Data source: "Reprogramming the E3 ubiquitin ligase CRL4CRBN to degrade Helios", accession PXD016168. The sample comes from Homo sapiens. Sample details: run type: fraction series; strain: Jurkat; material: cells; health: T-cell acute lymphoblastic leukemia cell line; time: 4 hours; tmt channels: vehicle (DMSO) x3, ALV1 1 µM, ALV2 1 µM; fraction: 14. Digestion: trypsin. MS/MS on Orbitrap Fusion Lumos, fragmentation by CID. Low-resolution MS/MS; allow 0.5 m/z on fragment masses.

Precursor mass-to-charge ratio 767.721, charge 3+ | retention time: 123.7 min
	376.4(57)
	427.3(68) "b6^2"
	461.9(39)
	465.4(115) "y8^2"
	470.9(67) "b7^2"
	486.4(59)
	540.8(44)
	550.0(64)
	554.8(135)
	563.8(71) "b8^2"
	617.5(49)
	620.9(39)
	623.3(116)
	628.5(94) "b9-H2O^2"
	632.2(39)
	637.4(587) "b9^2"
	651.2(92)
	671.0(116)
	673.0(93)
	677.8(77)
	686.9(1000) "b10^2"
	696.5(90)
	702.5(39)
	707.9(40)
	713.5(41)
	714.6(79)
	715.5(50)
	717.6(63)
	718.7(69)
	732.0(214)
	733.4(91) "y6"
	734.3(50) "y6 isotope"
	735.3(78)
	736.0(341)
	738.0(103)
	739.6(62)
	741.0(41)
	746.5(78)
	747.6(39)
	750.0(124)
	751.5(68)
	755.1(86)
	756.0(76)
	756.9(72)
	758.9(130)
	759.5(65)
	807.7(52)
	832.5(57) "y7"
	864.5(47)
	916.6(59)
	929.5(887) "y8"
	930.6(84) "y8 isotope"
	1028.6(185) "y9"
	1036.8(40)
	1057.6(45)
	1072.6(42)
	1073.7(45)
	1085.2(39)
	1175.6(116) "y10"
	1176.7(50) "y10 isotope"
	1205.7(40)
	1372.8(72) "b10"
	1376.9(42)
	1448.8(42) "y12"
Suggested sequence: (tmt)-NSHEGVSWFVPVENVESR
Probability: 0.90
Modifications: a TMT 6/10/11-plex tag on the N-terminus; Calculated monoisotopic mass: 2300.1388 Da; Explained intensity: 51%; Backbone bonds with an ion: 7 of 17; Protein: Centrosome-associated protein ALMS1 (ALMS1, Q8TCU4); Position in protein: 3954-3971; Species: Homo sapiens; Neutral mass: 2300.141 Da; Order not shown by the fragments: N1-V6, E13-R18